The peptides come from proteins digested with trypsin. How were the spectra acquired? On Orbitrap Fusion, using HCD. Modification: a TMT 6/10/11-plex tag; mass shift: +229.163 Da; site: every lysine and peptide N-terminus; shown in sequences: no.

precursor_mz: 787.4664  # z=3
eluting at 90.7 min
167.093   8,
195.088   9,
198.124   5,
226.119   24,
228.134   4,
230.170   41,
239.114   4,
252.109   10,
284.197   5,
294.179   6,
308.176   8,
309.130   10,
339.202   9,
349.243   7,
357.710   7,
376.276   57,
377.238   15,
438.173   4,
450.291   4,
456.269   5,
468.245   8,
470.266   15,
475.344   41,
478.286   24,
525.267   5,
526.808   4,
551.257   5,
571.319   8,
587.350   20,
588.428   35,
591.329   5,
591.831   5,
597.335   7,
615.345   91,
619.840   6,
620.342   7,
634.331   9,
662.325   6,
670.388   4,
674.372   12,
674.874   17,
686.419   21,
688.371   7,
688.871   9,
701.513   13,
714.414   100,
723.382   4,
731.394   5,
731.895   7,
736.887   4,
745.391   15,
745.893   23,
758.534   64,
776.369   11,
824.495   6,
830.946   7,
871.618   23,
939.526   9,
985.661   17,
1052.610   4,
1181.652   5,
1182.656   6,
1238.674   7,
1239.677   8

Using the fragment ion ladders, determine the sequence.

The precursor at m/z 787.4664 with charge 3+ has a neutral mass of 2359.377 Da.

We read the y series from the C-terminus, starting from water plus a proton (19.018):
y1 376.276: +357.258 = K(+229.16)
y2 475.344: +99.068 = V
y3 588.428: +113.084 = L/I
y4 701.513: +113.085 = L/I
y5 758.534: +57.021 = G
y6 871.618: +113.084 = L/I
y7 985.661: +114.043 = N
MH+ - last y ion: 1374.72 = an open gap

b ladder (N-terminus first), start = proton (1.007):
b1 377.238: +376.231 = F with the terminal +229.16
b2 478.286: +101.048 = T
b3 615.345: +137.059 = H
b4 714.414: +99.069 = V
b6 939.526: +225.112 = a gap that fits P + Q (order open)
b7 1052.610: +113.084 = L/I
b8 1181.652: +129.042 = E
b9 1238.674: +57.022 = G

From b 1238.674, y 985.661 and the neutral mass: 137.06 = H

These singly charged ions give only part of the sequence: FTHV[gap 225.112]LEGHNLGLLVK. I and L are not distinguished.

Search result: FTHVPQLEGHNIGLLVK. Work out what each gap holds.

PQ accounts for the 225.112 gap (calc. 225.111).
Peptide mass: 2359.378 Da (calculated).

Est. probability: 99%
Marked peaks:
376.276  y1
475.344  y2
588.428  y3
701.513  y4
758.534  y5
871.618  y6
985.661  y7
377.238  b1
478.286  b2
615.345  b3
308.176  b3++
714.414  b4
357.710  b4++
939.526  b6
470.266  b6++
1052.610  b7
526.808  b7++
1181.652  b8
591.329  b8++
1238.674  b9
619.840  b9++
688.371  b10++
745.391  b11++
597.335  b3-H2O
349.243  a1
450.291  a2
587.350  a3
686.419  a4
167.093  GH-CO internal
195.088  GH internal
198.124  PQ-CO internal
226.119  PQ internal
228.134  NI internal
239.114  TH internal
252.109  HN internal
284.197  IGL internal
309.130  GHN internal
339.202  PQL internal
438.173  EGHN internal
468.245  PQLE internal
525.267  PQLEG internal
662.325  PQLEGH internal
230.170  whole tag
591.831  b8++ M+1
620.342  b9++ M+1
688.871  b10++ M+1
745.893  b11++ M+1
1182.656  b8 M+1
1239.677  b9 M+1